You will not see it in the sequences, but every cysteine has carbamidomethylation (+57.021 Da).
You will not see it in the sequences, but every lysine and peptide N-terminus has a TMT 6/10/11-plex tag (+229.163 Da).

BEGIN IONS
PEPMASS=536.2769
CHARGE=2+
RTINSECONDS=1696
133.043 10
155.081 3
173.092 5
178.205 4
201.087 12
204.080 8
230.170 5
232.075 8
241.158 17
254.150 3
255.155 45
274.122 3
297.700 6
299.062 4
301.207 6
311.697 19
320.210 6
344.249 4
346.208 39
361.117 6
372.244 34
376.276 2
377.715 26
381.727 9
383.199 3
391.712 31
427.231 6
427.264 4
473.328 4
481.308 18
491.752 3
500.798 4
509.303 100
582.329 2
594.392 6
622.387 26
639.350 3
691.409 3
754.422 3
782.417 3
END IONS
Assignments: b1 +A = 301.21, b2 +A = 372.24, b3 +H = 509.30, b4 +L = 622.39, b4++ = 311.70, b5 +C = 782.42, b5++ = 391.71, b6++ +A = 427.23, b7++ +E = 491.75, y2-H2O = 201.09, a2 = 344.25, a3 = 481.31, a4 = 594.39, a5 = 754.42, internal CA-CO = 204.08, internal CA = 232.08, internal LC = 274.12, internal CAE = 361.12, Imm-C(cam) = 133.04, cleaved tag = 230.17
ID: AAHLCAEA
Confidence: 99%
Other contenders: none in contention
PTMs: only the fixed ones
Intensity explained: 62%
Bond coverage: 7 of 7
From protein: Proliferation-associated protein 2G4 (Pa2g4, P50580)
Protein positions: 145-152
Observed mass: 1070.539 Da
Peptide ends: one end was not made by the enzyme
Order taken from the database: none

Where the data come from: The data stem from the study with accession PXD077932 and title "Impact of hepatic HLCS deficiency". The material is from Mus musculus. Experimental condition: run type: fraction series; material: liver; genotype: Hlcs floxed; time: 24 h fasted; tmt mix: eGFP-injected control and iCre-injected Hlcs liver knockout; fraction: 23. Proteolysis: trypsin. Instrument: Orbitrap Fusion Lumos (fragmentation by HCD).